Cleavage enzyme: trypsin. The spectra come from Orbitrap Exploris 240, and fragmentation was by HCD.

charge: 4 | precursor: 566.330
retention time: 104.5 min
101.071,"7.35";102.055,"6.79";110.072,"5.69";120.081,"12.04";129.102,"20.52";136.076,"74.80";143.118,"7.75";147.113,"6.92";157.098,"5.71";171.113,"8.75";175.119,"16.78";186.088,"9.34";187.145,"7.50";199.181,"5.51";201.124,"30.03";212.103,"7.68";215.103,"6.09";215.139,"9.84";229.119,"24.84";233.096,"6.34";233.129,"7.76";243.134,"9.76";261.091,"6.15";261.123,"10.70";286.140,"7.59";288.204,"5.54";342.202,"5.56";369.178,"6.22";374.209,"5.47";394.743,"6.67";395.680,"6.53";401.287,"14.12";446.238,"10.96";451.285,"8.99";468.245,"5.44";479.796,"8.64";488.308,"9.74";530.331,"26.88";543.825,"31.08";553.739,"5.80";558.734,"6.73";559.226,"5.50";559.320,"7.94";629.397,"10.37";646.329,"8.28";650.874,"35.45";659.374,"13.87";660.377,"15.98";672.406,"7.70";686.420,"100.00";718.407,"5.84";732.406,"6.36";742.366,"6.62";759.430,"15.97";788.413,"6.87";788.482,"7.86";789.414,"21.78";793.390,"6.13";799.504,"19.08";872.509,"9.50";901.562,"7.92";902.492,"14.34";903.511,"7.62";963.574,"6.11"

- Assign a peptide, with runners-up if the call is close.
  VGKPHVAVQGIVDYLGVEILR (very strong)

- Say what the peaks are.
  686.42 -> y6 | 136.08 -> immonium Y | 650.87 -> b13++ | 543.83 -> b11++ | 201.12 -> internal-VE-CO | 530.33 -> y4 | 229.12 -> internal-VE | 129.10 -> a2 | 799.50 -> y7 | 175.12 -> y1 | 401.29 -> y3 | 629.40 -> y5 | 215.14 -> internal-EI-CO | 243.13 -> internal-EI | 872.51 -> y16++ | 186.09 -> internal-QG | 171.11 -> internal-VA | 788.48 -> b8 | 143.12 -> internal-VA-CO | 286.14 -> internal-GVE | 101.07 -> immonium Q | 102.06 -> immonium E | 394.74 -> b8++ | 732.41 -> b14++ | 215.10 -> internal-VD | 157.10 -> b2 | 110.07 -> immonium H | 342.20 -> internal-VEI | 288.20 -> y2

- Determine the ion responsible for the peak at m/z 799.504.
  For m/z 799.504, the assignment is y7: the last 7 residues (LGVEILR), charge 1+.

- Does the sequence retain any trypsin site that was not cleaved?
  There are none.

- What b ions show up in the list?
  b2, b8, b11, b13 and b14.